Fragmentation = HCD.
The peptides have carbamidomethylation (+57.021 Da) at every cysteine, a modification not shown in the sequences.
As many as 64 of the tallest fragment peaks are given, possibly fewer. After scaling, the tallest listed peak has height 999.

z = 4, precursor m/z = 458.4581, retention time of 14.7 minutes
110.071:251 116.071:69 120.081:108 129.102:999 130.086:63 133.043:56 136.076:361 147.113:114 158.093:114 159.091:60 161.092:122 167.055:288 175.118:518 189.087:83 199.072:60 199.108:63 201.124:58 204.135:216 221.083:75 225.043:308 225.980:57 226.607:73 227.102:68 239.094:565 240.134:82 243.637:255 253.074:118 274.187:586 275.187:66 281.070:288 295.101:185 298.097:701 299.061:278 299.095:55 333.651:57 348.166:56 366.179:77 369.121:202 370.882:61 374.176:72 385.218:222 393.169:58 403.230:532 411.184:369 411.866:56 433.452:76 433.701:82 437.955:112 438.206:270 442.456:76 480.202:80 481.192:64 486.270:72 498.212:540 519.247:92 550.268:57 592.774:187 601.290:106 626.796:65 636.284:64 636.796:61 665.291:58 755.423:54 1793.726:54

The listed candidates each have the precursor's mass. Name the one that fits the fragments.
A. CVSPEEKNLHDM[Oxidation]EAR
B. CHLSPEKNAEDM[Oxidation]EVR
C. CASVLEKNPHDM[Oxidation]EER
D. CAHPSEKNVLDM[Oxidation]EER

CHLSPEKNAEDM[Oxidation]EVR, option B. Matched b and y ions: 1 for A, 9 for B, 1 for C and 1 for D.

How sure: 99%
Fragment assignments: 175.118 y1 | 274.187 y2 | 403.230 y3 | 550.268 y4 | 665.291 y5 | 298.097 b2 | 411.184 b3 | 498.212 b4 | 519.247 b9^2+ | 158.093 y1-NH3 | 385.218 y3-H2O | 486.270 y4-CH4SO | 601.290 y5-CH4SO | 393.169 b3-H2O | 480.202 b4-H2O | 133.043 a1 | 442.456 precursor-CH4SO^4+ | 110.071 H immonium